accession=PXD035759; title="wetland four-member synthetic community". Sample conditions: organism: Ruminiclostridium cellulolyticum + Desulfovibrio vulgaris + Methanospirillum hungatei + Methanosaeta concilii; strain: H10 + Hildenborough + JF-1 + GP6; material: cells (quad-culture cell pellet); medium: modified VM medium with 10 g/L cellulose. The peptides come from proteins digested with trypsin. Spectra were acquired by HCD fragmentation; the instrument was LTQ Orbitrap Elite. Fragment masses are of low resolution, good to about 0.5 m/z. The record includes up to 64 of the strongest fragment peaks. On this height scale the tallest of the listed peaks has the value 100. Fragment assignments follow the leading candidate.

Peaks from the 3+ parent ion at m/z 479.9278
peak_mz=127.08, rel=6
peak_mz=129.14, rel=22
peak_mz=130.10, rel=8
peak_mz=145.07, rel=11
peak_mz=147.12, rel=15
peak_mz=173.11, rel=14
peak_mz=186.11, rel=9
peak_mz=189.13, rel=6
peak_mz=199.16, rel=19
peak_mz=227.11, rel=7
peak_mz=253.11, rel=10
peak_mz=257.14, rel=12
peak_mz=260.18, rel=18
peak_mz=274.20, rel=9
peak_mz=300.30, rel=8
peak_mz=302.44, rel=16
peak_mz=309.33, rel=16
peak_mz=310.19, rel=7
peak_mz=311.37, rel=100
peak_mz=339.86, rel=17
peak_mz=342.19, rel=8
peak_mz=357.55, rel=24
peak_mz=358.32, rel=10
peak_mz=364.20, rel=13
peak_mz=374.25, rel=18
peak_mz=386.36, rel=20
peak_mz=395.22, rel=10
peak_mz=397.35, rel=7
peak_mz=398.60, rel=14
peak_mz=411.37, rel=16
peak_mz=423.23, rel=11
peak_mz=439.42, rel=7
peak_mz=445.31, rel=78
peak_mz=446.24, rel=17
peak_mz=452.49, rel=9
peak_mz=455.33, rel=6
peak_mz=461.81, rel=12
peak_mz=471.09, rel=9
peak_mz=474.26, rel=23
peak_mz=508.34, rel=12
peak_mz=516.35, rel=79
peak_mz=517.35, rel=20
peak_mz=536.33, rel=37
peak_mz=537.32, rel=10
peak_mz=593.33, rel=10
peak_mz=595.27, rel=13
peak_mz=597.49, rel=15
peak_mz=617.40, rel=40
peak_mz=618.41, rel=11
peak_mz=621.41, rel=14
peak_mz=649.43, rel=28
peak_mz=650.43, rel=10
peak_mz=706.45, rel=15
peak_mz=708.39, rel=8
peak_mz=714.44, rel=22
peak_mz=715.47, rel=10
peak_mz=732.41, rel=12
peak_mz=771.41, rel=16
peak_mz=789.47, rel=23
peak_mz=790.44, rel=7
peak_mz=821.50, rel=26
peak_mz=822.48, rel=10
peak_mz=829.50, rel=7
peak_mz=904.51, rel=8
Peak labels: 147.12: y1 +K, 260.18: y2 +L, 374.25: y3 +N, 445.31: y4 +A, 516.35: y5 +A, 617.40: y6 +T, 309.33: y6^2, 732.41: y7 +D, 789.47: y8 +G, 395.22: y8^2, 227.11: b2 +LL, 364.20: b3 +H, 536.33: b5 +DG, 649.43: b6 +I, 706.45: b7 +G, 821.50: b8 +D, 411.37: b8^2, 461.81: b9^2 +T, 129.14: y1-H2O, 904.51: b9-H2O, 199.16: a2, 508.34: a5, 621.41: a6, 474.26: p-H2O^3, 446.24: y4 iso1, 517.35: y5 iso1, 537.32: b5 iso1, 618.41: y6 iso1, 650.43: b6 iso1, 790.44: y8 iso1, 822.48: b8 iso1
Candidates, best first: {"LLHDGIGDTAANLK": "almost certain"}
Formula: C62H104N18O21
Calculated monoisotopic mass: 1436.7623 Da
Matched intensity: 58%
Bond coverage: 11 of 13
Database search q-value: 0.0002
Protein: Rubrerythrin (Ccel_1869, B8I374)
Residues the ladder does not order: D4-G5